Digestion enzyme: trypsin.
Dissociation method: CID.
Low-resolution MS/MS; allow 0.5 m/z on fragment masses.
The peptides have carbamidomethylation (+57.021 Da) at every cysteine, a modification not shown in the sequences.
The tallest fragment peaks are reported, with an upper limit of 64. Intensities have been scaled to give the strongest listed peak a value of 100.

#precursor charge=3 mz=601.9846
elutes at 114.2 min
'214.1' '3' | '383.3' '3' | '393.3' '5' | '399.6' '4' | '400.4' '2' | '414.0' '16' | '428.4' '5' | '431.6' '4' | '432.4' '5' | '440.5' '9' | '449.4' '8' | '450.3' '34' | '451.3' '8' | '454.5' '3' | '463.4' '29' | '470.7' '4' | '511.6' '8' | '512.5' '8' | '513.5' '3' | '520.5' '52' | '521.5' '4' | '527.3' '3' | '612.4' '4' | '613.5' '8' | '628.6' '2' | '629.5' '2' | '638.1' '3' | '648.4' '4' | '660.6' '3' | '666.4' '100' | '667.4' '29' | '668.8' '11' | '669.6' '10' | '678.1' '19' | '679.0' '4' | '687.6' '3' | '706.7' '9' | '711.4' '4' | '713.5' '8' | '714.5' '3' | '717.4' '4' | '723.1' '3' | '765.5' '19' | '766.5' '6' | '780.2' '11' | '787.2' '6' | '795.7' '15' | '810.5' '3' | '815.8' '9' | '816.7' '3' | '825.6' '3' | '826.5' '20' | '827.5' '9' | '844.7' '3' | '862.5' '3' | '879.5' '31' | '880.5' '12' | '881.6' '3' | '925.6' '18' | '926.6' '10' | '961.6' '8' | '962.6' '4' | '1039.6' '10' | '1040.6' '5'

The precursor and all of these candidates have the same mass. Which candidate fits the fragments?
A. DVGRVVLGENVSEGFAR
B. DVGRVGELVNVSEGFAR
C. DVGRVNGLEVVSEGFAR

The answer is B.

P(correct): 99%
Peaks accounted for: 383.3 (y_7++) | 393.3 (y_3) | 414.0 (b_8++) | 428.4 (b_4) | 440.5 (y_8++) | 450.3 (y_4) | 451.3 (y_4 iso1) | 463.4 (b_9++) | 511.6 (b_10-H2O++ or y_14+++) | 520.5 (b_10++) | 527.3 (b_5) | 613.5 (b_12++) | 648.4 (y_6-H2O) | 666.4 (y_6) | 667.4 (y_6 iso1) | 678.1 (b_13++) | 706.7 (b_14++) | 713.5 (b_7) | 714.5 (b_7 iso1) | 765.5 (y_7) | 766.5 (y_7 iso1) | 780.2 (b_15++) | 795.7 (y_15++) | 815.8 (b_16++) | 826.5 (b_8) | 827.5 (b_8 iso1) | 862.5 (y_8-NH3) | 879.5 (y_8) | 880.5 (y_8 iso1) | 925.6 (b_9) | 926.6 (b_9 iso1) | 961.6 (y_9-NH3) | 962.6 (y_9-NH3 iso1) | 1039.6 (b_10) | 1040.6 (b_10 iso1)